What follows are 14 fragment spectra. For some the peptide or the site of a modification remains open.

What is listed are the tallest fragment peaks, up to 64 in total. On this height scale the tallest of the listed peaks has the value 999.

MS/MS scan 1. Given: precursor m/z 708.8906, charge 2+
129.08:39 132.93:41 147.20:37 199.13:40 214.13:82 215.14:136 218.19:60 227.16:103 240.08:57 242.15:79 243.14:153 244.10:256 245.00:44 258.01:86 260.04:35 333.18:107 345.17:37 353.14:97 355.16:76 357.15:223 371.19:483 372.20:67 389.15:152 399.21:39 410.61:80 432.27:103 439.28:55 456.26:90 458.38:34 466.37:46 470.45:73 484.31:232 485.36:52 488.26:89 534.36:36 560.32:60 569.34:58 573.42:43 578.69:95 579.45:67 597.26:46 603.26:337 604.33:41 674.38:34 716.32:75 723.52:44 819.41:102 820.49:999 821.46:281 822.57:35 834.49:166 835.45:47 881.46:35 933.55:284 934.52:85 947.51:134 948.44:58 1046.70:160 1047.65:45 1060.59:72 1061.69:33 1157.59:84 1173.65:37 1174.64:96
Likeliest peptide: IEQLLPYQVN(deam)AK
Estimated probability: 98%
Other candidates: none close
Precursor error: +0.4 ppm
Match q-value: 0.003
What each peak is: {"y1-H2O+": 129.08, "y1+": 147.20, "a2+": 215.14, "y2+": 218.19, "b2+": 243.14, "y3+": 333.18, "b3-H2O+": 353.14, "b3+": 371.19, "b3+ M+1": 372.20, "y4+": 432.27, "a4+": 456.26, "b4-H2O+": 466.37, "b4+": 484.31, "b4+ M+1": 485.36, "y5+": 560.32, "a5+": 569.34, "b5+": 597.26, "y6+": 723.52, "y7+": 820.49, "y7+ M+1": 821.46, "y8+": 933.55, "y8+ M+1": 934.52, "y9+": 1046.70, "y9+ M+1": 1047.65, "y10-NH3+": 1157.59, "y10+": 1174.64}

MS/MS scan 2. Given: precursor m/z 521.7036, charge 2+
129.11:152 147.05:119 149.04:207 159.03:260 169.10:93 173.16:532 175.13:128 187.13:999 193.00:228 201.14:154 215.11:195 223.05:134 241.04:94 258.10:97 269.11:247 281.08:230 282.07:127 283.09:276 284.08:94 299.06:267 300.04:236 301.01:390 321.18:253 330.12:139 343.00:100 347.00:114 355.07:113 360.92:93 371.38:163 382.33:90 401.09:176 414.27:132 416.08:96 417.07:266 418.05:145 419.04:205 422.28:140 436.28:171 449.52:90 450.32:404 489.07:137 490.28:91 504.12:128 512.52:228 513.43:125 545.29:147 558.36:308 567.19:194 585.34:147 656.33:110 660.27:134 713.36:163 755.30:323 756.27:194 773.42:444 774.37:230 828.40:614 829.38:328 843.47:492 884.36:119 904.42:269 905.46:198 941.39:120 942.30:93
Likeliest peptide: TGEGMMDC(pam)K
Estimated probability: 40%
Other candidates: none close
What each peak is: {"y1-H2O+": 129.11, "y1+": 147.05, "b2+": 159.03, "y2+": 321.18, "y3+": 436.28, "y4+": 567.19, "y6+": 755.30, "y6+ M+1": 756.27, "y7+": 884.36, "y8+": 941.39, "y8+ M+1": 942.30}

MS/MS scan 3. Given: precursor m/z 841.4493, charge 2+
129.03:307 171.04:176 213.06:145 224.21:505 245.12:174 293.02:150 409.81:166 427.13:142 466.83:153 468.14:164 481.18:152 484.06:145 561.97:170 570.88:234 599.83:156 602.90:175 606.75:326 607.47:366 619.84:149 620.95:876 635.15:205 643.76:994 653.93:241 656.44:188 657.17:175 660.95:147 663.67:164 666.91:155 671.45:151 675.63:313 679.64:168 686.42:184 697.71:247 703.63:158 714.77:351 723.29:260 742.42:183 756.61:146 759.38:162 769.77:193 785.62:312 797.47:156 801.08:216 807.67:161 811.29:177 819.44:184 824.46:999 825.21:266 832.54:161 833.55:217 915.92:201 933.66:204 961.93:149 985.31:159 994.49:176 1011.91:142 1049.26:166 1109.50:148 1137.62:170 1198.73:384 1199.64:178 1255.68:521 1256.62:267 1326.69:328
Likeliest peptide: VAGQAGPNYPAPVEAIK
Estimated probability: 85%
Other candidates: none close
Precursor error: +0.3 ppm
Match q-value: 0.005
What each peak is: {"y1-H2O+": 129.03, "b2+": 171.04, "b5+": 427.13, "b6+": 484.06, "y11++": 599.83, "y6+": 656.44, "y15++": 756.61, "y8+": 824.46, "parent-H2O++": 832.54, "y11+": 1198.73, "y11+ M+1": 1199.64, "y12+": 1255.68, "y12+ M+1": 1256.62, "y13+": 1326.69}

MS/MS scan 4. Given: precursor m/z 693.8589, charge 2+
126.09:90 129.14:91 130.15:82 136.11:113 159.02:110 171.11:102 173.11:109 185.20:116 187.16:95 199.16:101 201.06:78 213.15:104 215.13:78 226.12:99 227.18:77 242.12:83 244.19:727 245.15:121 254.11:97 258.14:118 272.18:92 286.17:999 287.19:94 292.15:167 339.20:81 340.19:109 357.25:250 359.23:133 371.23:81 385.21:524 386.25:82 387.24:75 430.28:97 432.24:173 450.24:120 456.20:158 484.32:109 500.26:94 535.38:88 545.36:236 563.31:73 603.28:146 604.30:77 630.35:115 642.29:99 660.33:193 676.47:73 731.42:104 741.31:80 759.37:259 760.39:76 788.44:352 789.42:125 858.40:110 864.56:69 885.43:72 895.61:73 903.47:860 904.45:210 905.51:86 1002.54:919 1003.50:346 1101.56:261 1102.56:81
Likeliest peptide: unknown

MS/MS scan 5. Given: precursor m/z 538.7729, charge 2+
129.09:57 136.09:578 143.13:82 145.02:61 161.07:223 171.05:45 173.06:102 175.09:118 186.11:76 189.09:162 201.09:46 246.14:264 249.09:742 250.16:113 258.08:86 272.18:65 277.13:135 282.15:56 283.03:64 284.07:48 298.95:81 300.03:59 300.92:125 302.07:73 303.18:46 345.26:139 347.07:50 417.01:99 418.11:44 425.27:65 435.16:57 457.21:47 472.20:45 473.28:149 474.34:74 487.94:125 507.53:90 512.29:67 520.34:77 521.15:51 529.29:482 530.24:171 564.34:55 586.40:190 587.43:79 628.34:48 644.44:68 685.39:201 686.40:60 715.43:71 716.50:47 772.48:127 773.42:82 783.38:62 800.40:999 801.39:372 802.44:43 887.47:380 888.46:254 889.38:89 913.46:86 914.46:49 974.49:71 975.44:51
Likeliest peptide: YLN(deam)GVPADAR
Estimated probability: 99%
Other candidates: none close
Precursor error: +1.3 ppm
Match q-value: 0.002
What each peak is: {"y1+": 175.09, "y2+": 246.14, "a2+": 249.09, "b2+": 277.13, "y9++": 457.21, "y5-NH3+": 512.29, "a5+": 520.34, "y5+": 529.29, "y7+": 685.39, "y7+ M+1": 686.40, "y8-NH3+": 783.38, "y8+": 800.40, "y8+ M+1": 801.39, "y9+": 913.46, "y9+ M+1": 914.46}

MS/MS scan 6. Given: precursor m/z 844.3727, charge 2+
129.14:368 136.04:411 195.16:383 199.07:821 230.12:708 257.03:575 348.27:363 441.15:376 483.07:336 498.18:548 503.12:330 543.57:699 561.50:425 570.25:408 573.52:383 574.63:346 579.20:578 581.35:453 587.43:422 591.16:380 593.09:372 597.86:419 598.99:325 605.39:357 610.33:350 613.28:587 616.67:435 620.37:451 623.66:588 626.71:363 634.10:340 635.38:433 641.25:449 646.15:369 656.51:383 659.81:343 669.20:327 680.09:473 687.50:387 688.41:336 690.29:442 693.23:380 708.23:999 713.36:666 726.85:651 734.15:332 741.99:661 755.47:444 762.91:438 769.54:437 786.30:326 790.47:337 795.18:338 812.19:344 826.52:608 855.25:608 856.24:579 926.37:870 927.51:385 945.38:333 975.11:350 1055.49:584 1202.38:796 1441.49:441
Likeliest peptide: TQQQFEAFEGC(pam)SNK
Estimated probability: 75%
Other candidates: none close
What each peak is: {"y1-H2O+": 129.14, "b2+": 230.12, "y3+": 348.27, "y5+": 579.20, "y6+": 708.23, "y7+": 855.25, "y8+": 926.37, "y8+ M+1": 927.51, "y9+": 1055.49, "y10+": 1202.38}

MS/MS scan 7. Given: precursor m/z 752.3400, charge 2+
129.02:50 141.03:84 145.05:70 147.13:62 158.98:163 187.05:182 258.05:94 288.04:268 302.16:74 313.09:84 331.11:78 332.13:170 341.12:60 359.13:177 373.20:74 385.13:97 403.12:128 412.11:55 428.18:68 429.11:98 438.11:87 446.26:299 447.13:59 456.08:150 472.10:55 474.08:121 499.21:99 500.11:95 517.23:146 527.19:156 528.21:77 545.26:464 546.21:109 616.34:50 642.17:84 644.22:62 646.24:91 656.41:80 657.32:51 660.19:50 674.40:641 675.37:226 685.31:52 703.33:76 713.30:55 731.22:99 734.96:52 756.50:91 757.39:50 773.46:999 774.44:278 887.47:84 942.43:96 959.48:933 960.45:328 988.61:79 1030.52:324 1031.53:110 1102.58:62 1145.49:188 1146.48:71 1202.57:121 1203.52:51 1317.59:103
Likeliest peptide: ADN(deam)GDAWVEVNGQK
Estimated probability: 99%
Other candidates: none close
Precursor error: +1.1 ppm
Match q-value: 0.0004
What each peak is: {"y1-H2O+": 129.02, "y1+": 147.13, "b2+": 187.05, "y2-NH3+": 258.05, "b3+": 302.16, "a4+": 331.11, "y3+": 332.13, "b4-H2O+": 341.12, "b4+": 359.13, "y4-H2O+": 428.18, "y4-NH3+": 429.11, "y4+": 446.26, "y4+ M+1": 447.13, "b5-H2O+": 456.08, "b5+": 474.08, "a6+": 517.23, "b6-H2O+": 527.19, "y5+": 545.26, "y5+ M+1": 546.21, "y6-H2O+": 656.41, "y6+": 674.40, "y6+ M+1": 675.37, "a7+": 703.33, "b7-H2O+": 713.30, "b7+": 731.22, "y7+": 773.46, "y7+ M+1": 774.44, "y8-NH3+ or b9-NH3+": 942.43, "y8+": 959.48, "y8+ M+1": 960.45, "y9+": 1030.52, "y9+ M+1": 1031.53, "y10+": 1145.49, "y10+ M+1": 1146.48, "y11+": 1202.57, "y11+ M+1": 1203.52, "y12+": 1317.59}

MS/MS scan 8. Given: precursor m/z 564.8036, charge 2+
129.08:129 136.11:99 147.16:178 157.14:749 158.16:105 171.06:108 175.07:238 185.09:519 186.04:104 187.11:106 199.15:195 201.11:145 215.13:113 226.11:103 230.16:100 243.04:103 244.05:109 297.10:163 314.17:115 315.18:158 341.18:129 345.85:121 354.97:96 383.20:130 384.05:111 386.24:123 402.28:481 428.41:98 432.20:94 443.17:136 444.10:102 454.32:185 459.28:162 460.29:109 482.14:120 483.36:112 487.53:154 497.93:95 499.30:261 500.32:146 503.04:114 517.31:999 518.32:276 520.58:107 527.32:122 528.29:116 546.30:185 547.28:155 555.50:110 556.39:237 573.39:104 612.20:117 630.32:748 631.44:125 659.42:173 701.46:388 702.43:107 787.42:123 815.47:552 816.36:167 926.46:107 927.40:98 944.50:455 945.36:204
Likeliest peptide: ALENAIN(deam)NLR
Estimated probability: 95%
Other candidates: none close
Precursor error: -0.7 ppm
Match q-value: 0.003
What each peak is: {"a2+ or y1-H2O+": 157.14, "y1+": 175.07, "b2+": 185.09, "b3+": 314.17, "y3+": 402.28, "b5+ or y4-H2O+": 499.30, "y4+": 517.31, "y4+ M+1": 518.32, "y5+": 630.32, "y5+ M+1": 631.44, "y6+": 701.46, "y6+ M+1": 702.43, "y7+": 815.47, "y7+ M+1": 816.36, "y8+": 944.50, "y8+ M+1": 945.36}

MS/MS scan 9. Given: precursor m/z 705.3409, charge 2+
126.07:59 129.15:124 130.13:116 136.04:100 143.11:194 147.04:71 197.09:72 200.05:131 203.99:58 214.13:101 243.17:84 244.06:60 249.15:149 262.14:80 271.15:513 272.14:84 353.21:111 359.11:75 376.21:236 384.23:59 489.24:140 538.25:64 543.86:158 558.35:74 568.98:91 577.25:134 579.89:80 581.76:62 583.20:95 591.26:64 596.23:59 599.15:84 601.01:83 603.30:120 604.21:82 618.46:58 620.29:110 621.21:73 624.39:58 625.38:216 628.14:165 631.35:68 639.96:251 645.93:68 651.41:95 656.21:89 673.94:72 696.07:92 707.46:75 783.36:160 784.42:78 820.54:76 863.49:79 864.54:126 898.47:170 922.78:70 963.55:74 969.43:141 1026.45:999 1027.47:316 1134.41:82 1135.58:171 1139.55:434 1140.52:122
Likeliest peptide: AAQIGADYMINDK
Estimated probability: 99%
Other candidates: none close
Precursor error: +1.1 ppm
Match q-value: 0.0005
What each peak is: {"b2-NH3+": 126.07, "y1-H2O+": 129.15, "Y immonium": 136.04, "b2+": 143.11, "y1+": 147.04, "a3+": 243.17, "y2+": 262.14, "b3+": 271.15, "y3-NH3+": 359.11, "y3+": 376.21, "b4+": 384.23, "y4+": 489.24, "y5-NH3+": 603.30, "y5+": 620.29, "y6+": 783.36, "y6+ M+1": 784.42, "y7+": 898.47, "y8+": 969.43, "y9+": 1026.45, "y9+ M+1": 1027.47, "y10+": 1139.55, "y10+ M+1": 1140.52}

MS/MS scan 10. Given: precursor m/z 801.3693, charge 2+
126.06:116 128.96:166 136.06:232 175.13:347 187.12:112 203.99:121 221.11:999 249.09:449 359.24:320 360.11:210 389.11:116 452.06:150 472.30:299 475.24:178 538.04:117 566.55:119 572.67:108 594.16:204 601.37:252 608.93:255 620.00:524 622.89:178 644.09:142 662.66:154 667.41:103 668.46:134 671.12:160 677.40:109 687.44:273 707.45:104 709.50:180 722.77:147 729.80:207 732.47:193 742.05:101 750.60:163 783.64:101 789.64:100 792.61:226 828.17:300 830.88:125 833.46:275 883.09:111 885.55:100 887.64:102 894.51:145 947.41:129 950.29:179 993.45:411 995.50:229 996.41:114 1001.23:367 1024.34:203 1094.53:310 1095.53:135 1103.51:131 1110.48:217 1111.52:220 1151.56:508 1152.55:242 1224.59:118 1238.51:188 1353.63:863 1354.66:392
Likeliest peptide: TFN(deam)SGTC(cam)TMEIALR
Estimated probability: 99%
Other candidates: none close
Precursor error: +0.9 ppm
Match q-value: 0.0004
What each peak is: {"y1+": 175.13, "a2+": 221.11, "b2+": 249.09, "y3+": 359.24, "y4+": 472.30, "y5+": 601.37, "y11++": 620.00, "y12++": 677.40, "y6+": 732.47, "parent-H2O++": 792.61, "y7+": 833.46, "y8+": 993.45, "b9+": 1001.23, "y9+": 1094.53, "y9+ M+1": 1095.53, "y10+": 1151.56, "y10+ M+1": 1152.55, "y11+": 1238.51, "y12+": 1353.63, "y12+ M+1": 1354.66}

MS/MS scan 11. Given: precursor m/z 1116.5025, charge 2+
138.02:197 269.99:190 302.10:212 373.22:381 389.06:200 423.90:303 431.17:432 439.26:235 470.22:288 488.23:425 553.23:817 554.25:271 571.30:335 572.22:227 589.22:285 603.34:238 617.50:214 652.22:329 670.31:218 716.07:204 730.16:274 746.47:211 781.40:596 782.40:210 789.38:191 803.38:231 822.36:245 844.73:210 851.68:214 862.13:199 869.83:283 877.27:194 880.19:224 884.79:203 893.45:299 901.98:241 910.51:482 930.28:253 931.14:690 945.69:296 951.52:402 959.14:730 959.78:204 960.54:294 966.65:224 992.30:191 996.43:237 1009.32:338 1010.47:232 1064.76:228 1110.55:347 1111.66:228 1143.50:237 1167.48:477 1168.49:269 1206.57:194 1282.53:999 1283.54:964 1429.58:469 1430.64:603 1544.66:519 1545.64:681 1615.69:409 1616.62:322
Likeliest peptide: VTDGPFADFN(deam)GTVEEVNYEK
Estimated probability: 95%
Other candidates: none close
Precursor error: -0.1 ppm
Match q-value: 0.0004
What each peak is: {"b4+": 373.22, "y3+": 439.26, "b5+": 470.22, "y4+": 553.23, "y4+ M+1": 554.25, "a6+": 589.22, "y5+": 652.22, "b7-H2O+": 670.31, "y6+": 781.40, "y6+ M+1": 782.40, "b8+": 803.38, "y7-NH3+": 893.45, "y7+": 910.51, "y17++": 959.14, "y8+": 1009.32, "y8+ M+1": 1010.47, "y9+": 1110.55, "y9+ M+1": 1111.66, "y10+": 1167.48, "y10+ M+1": 1168.49, "y11+": 1282.53, "y11+ M+1": 1283.54, "y12+": 1429.58, "y13+": 1544.66, "y14+": 1615.69, "y14+ M+1": 1616.62}

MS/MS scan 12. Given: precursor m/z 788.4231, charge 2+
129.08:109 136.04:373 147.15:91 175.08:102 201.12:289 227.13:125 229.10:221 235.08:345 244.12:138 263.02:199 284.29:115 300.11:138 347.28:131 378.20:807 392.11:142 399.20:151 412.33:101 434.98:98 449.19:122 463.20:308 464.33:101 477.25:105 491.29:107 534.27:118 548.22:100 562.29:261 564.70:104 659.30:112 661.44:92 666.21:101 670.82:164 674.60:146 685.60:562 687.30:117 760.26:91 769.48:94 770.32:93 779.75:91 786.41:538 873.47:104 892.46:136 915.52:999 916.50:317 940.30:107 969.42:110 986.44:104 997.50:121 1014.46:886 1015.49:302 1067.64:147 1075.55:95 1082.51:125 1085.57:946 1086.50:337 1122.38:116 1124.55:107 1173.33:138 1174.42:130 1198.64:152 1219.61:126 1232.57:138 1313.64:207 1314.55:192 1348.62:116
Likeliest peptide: unassigned

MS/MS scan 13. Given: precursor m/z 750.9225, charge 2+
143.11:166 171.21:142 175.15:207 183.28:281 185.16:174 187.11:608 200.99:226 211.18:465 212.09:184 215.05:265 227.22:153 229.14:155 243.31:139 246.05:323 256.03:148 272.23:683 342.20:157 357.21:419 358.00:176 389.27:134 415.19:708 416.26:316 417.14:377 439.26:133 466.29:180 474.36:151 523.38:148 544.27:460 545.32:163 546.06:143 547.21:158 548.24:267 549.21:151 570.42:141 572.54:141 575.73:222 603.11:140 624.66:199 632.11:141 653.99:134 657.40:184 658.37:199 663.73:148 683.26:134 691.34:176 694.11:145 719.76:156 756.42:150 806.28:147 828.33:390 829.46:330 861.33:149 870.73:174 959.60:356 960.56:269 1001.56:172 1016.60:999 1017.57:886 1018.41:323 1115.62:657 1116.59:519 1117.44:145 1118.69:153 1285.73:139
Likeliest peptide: TLGIVGMGNIGAAVAR as its M+1 isotope
Estimated probability: 99%
Other candidates: none close
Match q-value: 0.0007
What each peak is: {"y1+": 175.15, "a2+": 187.11, "b2+": 215.05, "y2-NH3+": 229.14, "y2+": 246.05, "b3+": 272.23, "a4+": 357.21, "y9++": 415.19, "b5-H2O+": 466.29, "b6-H2O+": 523.38, "y6+": 544.27, "y6+ M+1": 545.32, "y7+": 657.40, "y9+": 828.33, "y10+": 959.60, "y10+ M+1": 960.56, "y11+": 1016.60, "y12+": 1115.62, "y12+ M+1": 1116.59, "y14+": 1285.73}

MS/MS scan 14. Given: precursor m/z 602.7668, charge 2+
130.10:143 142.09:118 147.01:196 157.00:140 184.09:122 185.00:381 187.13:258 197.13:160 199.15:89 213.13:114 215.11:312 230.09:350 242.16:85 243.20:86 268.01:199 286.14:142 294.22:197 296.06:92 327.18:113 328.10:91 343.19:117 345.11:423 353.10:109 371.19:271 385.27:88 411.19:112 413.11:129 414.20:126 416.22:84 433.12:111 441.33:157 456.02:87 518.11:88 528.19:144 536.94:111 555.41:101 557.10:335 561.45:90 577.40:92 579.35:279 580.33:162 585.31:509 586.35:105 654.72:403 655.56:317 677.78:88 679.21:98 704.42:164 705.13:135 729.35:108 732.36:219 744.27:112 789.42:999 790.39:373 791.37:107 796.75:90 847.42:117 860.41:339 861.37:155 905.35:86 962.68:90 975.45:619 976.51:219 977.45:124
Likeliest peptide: NN(deam)DAGFGSFFK
Estimated probability: 55%
Other candidates: N(deam)NDAGFGSFFK (confidence 40%)
What each peak is for the first candidate: {"y1-NH3+": 130.10, "y1+": 147.01, "b2-NH3+": 213.13, "b2+": 230.09, "y2+": 294.22, "b3-H2O+": 327.18, "b3+": 345.11, "b4+": 416.22, "y3+": 441.33, "y4+": 528.19, "y5+": 585.31, "y5+ M+1": 586.35, "y6+": 732.36, "y7+": 789.42, "y7+ M+1": 790.39, "y8+": 860.41, "y8+ M+1": 861.37, "y9+": 975.45, "y9+ M+1": 976.51}

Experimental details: The digesting enzyme was trypsin. Run on Orbitrap Fusion, fragmented with HCD. MS2 resolution: low (0.5 m/z tolerance).